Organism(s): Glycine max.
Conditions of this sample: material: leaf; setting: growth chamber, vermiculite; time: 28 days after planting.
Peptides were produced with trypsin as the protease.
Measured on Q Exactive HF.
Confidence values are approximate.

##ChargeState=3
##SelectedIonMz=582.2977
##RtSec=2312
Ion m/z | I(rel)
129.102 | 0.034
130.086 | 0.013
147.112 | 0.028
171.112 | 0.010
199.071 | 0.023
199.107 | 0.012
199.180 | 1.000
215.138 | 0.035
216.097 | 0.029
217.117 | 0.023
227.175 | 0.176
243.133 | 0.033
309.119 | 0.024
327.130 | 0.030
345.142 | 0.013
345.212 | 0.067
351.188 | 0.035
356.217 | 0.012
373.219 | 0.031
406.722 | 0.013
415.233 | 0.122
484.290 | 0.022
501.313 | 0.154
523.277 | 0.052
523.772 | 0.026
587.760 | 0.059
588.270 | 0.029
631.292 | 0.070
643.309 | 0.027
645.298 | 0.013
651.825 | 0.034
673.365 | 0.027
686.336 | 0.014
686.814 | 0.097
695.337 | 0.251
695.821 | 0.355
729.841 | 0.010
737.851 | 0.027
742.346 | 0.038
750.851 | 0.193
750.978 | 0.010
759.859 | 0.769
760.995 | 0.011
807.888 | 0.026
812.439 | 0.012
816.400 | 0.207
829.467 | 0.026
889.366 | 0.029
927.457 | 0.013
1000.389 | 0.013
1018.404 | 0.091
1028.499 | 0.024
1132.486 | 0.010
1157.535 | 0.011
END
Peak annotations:
| m/z | ion |
|---|---|
| 199.180 | a2 |
| 759.859 | y13 2+ |
| 695.337 | y12 2+ |
| 816.400 | y14 2+ |
| 750.851 | y13-H2O 2+ |
| 227.175 | b2 |
| 501.313 | y4 |
| 415.233 | y7 2+ |
| 345.212 | y3 |
| 215.138 | int IE-CO |
| 129.102 | y1-H2O |
| 651.825 | y11 2+ |
| 243.133 | int IE |
| 327.130 | int ESQ-H2O |
| 216.097 | int SQ |
| 147.112 | y1 |
| 673.365 | y6 |
| 643.309 | y11-NH3 2+ |
| 829.467 | y7 |
| 807.888 | y14-NH3 2+ |
| 484.290 | y4-NH3 |
| 686.336 | y12-H2O 2+ |
| 130.086 | y1-NH3 |
| 406.722 | y7-NH3 2+ |
| 345.142 | int ESQ |
| 927.457 | y8-NH3 |
| 356.217 | b3 |
| 812.439 | y7-NH3 |
| 199.107 | int PT |
| 171.112 | int PT-CO |
Assignment: LIESQETDRGDRPTK
Confidence: near certain
Mods: none
Elemental formula: C71H121N23O28
Calculated monoisotopic mass: 1743.8751 Da
Mass error: -2.2 ppm
Order not shown by the fragments: Q5-D8, G10-D11, P13-T14